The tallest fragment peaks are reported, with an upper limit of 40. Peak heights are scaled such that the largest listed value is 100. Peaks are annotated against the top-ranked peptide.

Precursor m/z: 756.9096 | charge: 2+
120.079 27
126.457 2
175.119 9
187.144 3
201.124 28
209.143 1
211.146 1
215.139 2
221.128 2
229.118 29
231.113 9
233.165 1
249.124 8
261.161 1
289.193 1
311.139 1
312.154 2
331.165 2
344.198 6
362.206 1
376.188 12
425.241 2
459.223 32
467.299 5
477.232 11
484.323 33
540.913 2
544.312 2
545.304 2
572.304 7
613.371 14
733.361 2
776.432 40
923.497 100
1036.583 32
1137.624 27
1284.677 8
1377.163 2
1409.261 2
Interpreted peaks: y7 = 923.497, y6 = 776.432, y4 = 484.323, y8 = 1036.583, b4-H2O = 459.223, b2 = 229.118, a2 = 201.124, immonium F = 120.079, y9 = 1137.624, y5 = 613.371, b3 = 376.188, b4 = 477.232, FT-H2O internal = 231.113, y1 = 175.119, y10 = 1284.677, FT internal = 249.124, b5-H2O = 572.304, LFT-H2O internal = 344.198, y4-NH3 = 467.299, TI-CO internal = 187.144, FT-CO internal = 221.128, TI internal = 215.139, LF-CO internal = 233.165, LFT internal = 362.206, LF internal = 261.161, FY internal = 311.139, PL internal = 211.146
Proposed sequence: DLFTIFYEPLVR, 0.99
Mods: none
Molecular formula: C74H109N15O19
Matched intensity: 96%
Cleavages seen: 8 of 11
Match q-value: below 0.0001
Protein: PX domain-containing protein (SMACR_01604, A0A8S9A2C1)
Position in protein: 724-735
Neutral mass: 1511.805 Da

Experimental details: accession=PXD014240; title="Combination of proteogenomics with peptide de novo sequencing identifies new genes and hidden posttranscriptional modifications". Derived from Sordaria macrospora. Sample conditions: strain: R19027 (wild type); genotype: wild type; genome: PRJNA391581; material: mycelium; time: 7 days; medium: BMM liquid medium; method: trypsin digestion, pH 8. Enzyme used for proteolysis: trypsin.